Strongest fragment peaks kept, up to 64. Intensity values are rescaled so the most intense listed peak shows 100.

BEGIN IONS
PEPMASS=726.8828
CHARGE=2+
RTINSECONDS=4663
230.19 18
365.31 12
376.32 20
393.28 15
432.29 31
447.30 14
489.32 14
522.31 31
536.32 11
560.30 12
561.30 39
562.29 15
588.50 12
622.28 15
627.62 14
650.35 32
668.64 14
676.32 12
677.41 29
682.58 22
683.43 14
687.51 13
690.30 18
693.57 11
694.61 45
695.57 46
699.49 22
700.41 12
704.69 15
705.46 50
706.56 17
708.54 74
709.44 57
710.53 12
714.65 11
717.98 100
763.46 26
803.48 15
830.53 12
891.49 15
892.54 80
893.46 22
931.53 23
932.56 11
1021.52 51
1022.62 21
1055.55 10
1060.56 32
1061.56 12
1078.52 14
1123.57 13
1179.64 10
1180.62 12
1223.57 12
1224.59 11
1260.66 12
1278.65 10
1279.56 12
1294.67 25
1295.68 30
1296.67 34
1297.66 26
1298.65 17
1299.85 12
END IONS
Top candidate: (tmt)-YEQIEEGTVR (99%)
Mods: a TMT 6/10/11-plex tag on the N-terminus; Molecular formula: C60[13C]4H102N15[15N]O22; Matched intensity: 43%; Bonds covered: 9 of 9; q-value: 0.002; Taxon: Homo sapiens; Measured neutral mass: 1451.751 Da; Residues the ladder does not order: none
Peak assignments: 432.29 y4; 561.30 y5; 690.30 y6; 803.48 y7; 931.53 y8; 1060.56 y9; 393.28 b1; 522.31 b2; 650.35 b3; 763.46 b4; 892.54 b5; 1021.52 b6; 1078.52 b7; 1179.64 b8; 1278.65 b9; 1260.66 b9-H2O; 365.31 a1; 622.28 a3; 717.98 precursor-H2O++; 562.29 y5 13C; 893.46 b5 13C; 932.56 y8 13C; 1022.62 b6 13C

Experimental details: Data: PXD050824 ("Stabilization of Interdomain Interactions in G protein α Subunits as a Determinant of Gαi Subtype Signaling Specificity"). Material from Homo sapiens was analysed. The peptides come from proteins digested with trypsin. Mass spectrometer: Orbitrap Fusion. Fragmentation method: CID. MS2 resolution: low (0.5 m/z tolerance).